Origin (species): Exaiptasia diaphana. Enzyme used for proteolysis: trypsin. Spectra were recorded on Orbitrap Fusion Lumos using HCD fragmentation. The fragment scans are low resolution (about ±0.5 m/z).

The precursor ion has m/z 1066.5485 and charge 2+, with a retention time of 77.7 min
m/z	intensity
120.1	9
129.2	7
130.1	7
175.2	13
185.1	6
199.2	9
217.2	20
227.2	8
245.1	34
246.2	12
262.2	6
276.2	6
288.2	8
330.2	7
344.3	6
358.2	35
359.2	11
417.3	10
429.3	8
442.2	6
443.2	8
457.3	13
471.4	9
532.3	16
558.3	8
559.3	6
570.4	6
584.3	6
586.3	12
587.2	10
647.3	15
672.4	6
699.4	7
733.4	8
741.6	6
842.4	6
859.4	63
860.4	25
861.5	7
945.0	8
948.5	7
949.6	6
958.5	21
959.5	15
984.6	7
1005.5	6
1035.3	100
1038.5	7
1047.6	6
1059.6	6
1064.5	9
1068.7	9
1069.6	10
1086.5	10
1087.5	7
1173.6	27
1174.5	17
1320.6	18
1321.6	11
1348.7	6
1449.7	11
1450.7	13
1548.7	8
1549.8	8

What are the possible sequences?
* IIPFIVEFSQVPDDDELR | confident

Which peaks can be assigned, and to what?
{"859.4": "y7", "1173.6": "y10", "860.4": "y7 13C", "958.5": "y8", "1320.6": "y11", "1174.5": "y10 13C", "532.3": "y4", "647.3": "y5", "175.2": "y1", "1450.7": "y12 13C", "1449.7": "y12", "1321.6": "y11 13C", "1069.6": "y9-NH3", "1086.5": "y9", "417.3": "y3", "120.1": "imm. F", "199.2": "a2", "471.4": "b4", "227.2": "b2", "1549.8": "y13 13C", "1548.7": "y13", "288.2": "y2", "443.2": "a4", "1087.5": "y9 13C", "842.4": "y7-NH3", "584.3": "b5"}

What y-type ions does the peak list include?
y1, y2, y3, y4, y5, y7, y8, y9, y10, y11, y12 and y13.

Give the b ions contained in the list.
b2, b4 and b5.

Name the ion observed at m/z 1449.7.
The ion observed at m/z 1449.7 is y12. It represents the last 12 residues (EFSQVPDDDELR), charge 1+.

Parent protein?
TATA-binding protein interacting (TIP20) domain-containing protein (A0A913YG35), residues 254 to 271.